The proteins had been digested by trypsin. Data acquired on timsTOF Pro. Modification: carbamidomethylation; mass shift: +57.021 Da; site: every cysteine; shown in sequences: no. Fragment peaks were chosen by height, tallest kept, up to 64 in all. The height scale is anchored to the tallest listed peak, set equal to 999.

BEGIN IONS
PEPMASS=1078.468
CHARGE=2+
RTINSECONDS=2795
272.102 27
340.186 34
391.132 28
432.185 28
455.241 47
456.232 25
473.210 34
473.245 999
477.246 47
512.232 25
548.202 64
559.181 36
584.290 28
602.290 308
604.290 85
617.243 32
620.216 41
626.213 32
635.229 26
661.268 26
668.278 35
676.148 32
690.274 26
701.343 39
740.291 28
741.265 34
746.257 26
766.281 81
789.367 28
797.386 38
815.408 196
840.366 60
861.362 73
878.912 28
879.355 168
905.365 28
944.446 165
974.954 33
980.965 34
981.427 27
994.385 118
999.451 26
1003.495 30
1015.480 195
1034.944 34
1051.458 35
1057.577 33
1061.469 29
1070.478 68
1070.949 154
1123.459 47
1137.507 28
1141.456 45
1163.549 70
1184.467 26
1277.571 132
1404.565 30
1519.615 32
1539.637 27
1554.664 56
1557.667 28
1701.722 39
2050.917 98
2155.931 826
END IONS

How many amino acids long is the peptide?
Residues: 19.

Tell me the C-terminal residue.
Arginine, i.e. R.

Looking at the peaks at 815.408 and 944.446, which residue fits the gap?
With a residue mass of 129.043, glutamate (E) matches the gap of 129.038.

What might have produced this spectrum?
SAMEESMLDFAENVEPNSR
Chance of being right: 0.99

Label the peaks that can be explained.
y4 473.245
precursor 2155.931
y5 602.290
y7 815.408
y9 1015.480
b8 879.355
y8 944.446
y11 1277.571
b9 994.385
y18-H2O 2050.917
b7 766.281
b8-H2O 861.362
b5 548.202
b14 1554.664
b10-H2O 1123.459
y4-H2O 455.241
b10 1141.456
y7-H2O 797.386
y18^2 1034.944
y5-H2O 584.290
b3-H2O 272.102
b6 635.229
y17^2 999.451

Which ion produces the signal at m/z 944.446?
m/z 944.446 is assigned as y8, that is, the last 8 residues (ENVEPNSR), charge 1+.

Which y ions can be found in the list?
y4, y5, y7, y8, y9, y11, y17 and y18.

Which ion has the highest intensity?
The identity of the m/z 473.245 peak is y4: the last 4 residues (PNSR), charge 1+.

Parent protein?
2Fe-2S ferredoxin (fdxB, P37098), residues 65 to 83.